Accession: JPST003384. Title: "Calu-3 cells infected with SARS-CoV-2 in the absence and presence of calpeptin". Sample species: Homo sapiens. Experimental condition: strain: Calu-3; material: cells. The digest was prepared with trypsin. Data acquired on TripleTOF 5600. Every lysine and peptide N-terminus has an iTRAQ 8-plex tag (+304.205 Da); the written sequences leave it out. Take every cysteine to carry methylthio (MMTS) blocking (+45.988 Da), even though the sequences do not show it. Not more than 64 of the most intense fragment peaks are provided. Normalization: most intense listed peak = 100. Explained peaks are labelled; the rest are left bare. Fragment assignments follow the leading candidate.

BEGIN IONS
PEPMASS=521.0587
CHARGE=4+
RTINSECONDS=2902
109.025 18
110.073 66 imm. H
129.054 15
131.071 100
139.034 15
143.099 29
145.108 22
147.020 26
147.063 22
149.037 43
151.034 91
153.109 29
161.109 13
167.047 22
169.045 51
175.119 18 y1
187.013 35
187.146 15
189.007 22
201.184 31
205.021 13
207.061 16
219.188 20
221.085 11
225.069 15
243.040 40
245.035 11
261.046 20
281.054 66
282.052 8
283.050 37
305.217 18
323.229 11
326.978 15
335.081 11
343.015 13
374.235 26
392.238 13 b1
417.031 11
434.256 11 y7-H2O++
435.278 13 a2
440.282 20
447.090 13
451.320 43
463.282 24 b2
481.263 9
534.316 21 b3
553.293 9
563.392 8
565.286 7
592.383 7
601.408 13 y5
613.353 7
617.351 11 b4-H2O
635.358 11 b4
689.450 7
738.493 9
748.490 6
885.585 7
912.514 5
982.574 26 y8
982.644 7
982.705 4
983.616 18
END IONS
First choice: SAATLITHPFHVITLR (probable)
PTMs: only the fixed ones | Precursor mass error: -2.1 ppm | Explained intensity: 17% | Bond coverage: 7 of 15 | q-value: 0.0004 | Source protein: Mitochondrial carrier homolog 2 (MTCH2, Q9Y6C9) | Residues: 132-147 | Species: Homo sapiens | Measured neutral mass: 2080.206 Da